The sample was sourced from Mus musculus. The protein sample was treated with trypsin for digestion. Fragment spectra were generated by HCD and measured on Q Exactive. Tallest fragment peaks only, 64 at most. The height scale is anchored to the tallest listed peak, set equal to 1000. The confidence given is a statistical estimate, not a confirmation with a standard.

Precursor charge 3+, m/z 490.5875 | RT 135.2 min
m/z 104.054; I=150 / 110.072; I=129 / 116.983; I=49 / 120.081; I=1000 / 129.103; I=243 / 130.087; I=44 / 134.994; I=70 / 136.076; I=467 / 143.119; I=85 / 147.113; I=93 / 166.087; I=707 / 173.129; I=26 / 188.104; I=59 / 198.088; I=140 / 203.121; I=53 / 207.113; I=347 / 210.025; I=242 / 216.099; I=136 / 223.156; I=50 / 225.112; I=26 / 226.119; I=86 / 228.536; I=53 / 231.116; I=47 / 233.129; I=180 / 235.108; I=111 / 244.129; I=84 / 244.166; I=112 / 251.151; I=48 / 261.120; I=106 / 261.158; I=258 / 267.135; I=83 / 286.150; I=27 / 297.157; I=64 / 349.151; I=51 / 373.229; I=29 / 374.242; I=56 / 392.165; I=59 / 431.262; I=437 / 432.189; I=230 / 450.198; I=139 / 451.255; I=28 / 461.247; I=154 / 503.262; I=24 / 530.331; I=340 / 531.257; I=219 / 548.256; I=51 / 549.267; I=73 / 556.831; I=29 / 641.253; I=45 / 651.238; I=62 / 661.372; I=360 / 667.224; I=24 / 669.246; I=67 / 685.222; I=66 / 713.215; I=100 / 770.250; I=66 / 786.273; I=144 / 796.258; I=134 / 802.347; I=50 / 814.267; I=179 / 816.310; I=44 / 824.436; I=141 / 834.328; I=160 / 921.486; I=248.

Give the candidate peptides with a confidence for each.
1) SFNTVPYMVGINK (0.99)

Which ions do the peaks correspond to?
104.054 -> Imm-M; 120.081 -> Imm-F; 129.103 -> y1-H2O; 130.087 -> y1-NH3; 136.076 -> Imm-Y; 147.113 -> y1; 188.104 -> internal NT-CO; 198.088 -> internal NT-H2O; 203.121 -> internal MV-CO; 207.113 -> a2; 216.099 -> internal NT; 231.116 -> internal MV; 235.108 -> b2; 244.129 -> y2-NH3; 261.158 -> y2; 349.151 -> b3; 374.242 -> y3; 392.165 -> internal PYM; 431.262 -> y4; 432.189 -> b4-H2O; 450.198 -> b4; 461.247 -> y8++; 530.331 -> y5; 531.257 -> b5-H2O; 548.256 -> internal PYMVG; 549.267 -> b5; 661.372 -> y6; 824.436 -> y7; 921.486 -> y8

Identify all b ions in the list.
b2, b3, b4 and b5.

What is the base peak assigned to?
Peak at m/z 120.081, assigned Imm-F: the immonium ion of phenylalanine.